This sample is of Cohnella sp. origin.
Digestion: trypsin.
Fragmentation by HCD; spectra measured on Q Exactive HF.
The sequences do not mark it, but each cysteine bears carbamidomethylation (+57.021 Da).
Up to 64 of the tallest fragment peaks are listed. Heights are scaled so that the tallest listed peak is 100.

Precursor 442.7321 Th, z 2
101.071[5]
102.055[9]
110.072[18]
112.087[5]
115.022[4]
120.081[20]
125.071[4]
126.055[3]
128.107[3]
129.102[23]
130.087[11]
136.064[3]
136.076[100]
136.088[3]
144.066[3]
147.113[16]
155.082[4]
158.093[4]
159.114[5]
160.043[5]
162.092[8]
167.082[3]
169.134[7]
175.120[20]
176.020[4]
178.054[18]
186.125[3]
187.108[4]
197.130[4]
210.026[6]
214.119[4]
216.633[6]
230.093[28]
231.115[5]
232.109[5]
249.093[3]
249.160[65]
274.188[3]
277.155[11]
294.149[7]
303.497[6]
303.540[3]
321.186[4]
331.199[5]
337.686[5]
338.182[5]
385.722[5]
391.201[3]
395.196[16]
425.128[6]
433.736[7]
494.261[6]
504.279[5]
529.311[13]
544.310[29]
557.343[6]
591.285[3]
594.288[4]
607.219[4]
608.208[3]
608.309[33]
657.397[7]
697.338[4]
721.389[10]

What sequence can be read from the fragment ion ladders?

Precursor: m/z 442.7321; charge: 2+; neutral mass: 883.450 Da.

y series, C-terminal residue first, counted from water plus a proton (19.018):
y1 147.113: +128.095 = K
y2 294.149: +147.036 = M(+15.99)
y3 395.196: +101.047 = T
y4 494.261: +99.065 = V
y5 608.309: +114.048 = N
y6 721.389: +113.080 = L/I
From the last y ion up to MH+: 163.07 = Y

b series, reading in from the N-terminus, initial value a proton (1.007):
b2 277.155: +276.148 = perhaps L/I + Y (order unknown)
b3 391.201: +114.046 = N

The sequence assigned to this spectrum is YLNVTM(ox)K, and its computed mass is 883.447 Da. The mass differences alone cannot distinguish L from I.

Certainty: firm, 99%
Annotation: 136.076: imm Y, 249.160: a2, 608.309: y5, 544.310: y5-CH4SO, 129.102: y1-H2O, 395.196: y3, 147.113: y1, 277.155: b2, 130.087: y1-NH3, 721.389: y6, 657.397: y6-CH4SO, 294.149: y2, 494.261: y4, 331.199: y3-CH4SO, 214.119: NV internal, 391.201: b3, 591.285: y5-NH3, 186.125: NV-CO internal